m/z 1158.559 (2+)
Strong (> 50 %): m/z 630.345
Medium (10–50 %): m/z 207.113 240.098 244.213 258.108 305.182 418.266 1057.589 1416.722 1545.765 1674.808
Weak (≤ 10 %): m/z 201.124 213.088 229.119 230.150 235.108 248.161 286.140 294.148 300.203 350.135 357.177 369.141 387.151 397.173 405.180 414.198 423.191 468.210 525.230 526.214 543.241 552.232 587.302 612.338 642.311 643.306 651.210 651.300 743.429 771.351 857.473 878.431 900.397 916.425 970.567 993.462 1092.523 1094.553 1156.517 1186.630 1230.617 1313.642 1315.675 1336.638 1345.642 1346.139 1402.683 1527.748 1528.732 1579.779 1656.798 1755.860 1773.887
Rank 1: GVEQEVEETEESLNIPDIGTK [99%]
Intensity explained: 71%
Bond coverage: 15 of 20
Organism: Entamoeba histolytica
Precursor neutral mass: 2315.103 Da
Order taken from the database: G1-E3, S12-L13, P16-D17, T20-K21
Labelled peaks: 201.124 [internal-SL] | 213.088 [internal-PD] | 229.119 [internal-VE] | 230.150 [y(2)-H2O] | 240.098 [internal-EQ-H2O] | 248.161 [y(2)] | 258.108 [internal-EQ] | 286.140 [b(3)] | 305.182 [y(3)] | 357.177 [internal-VEQ] | 369.141 [internal-EQE-H2O] | 387.151 [internal-EQE] | 397.173 [b(4)-NH3] | 414.198 [b(4)] | 418.266 [y(4)] | 525.230 [b(5)-H2O] | 526.214 [b(5)-NH3] | 543.241 [b(5)] | 612.338 [y(6)-H2O] | 630.345 [y(6)] | 642.311 [b(6)] | 743.429 [y(7)] | 771.351 [b(7)] | 857.473 [y(8)] | 878.431 [y(16)-H2O 2+] | 900.397 [b(8)] | 1057.589 [y(10)] | 1186.630 [y(11)] | 1315.675 [y(12)] | 1416.722 [y(13)] | 1527.748 [y(14)-H2O] | 1528.732 [y(14)-NH3] | 1545.765 [y(14)] | 1656.798 [y(15)-H2O] | 1674.808 [y(15)] | 1755.860 [y(16)-H2O] | 1773.887 [y(16)]

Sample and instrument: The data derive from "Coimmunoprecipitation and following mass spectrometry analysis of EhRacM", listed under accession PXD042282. The biological material was derived from Entamoeba histolytica HM-1:IMSS. Conditions of this sample: strain: HM-1:IMSS; material: trophozoites; genotype: empty vector (pEhEx-HA mock); treatment: DSP crosslinking; medium: BIS medium; extract: anti-HA co-immunoprecipitation eluate. Digested with trypsin. Mass spectrometer: Orbitrap Fusion Lumos.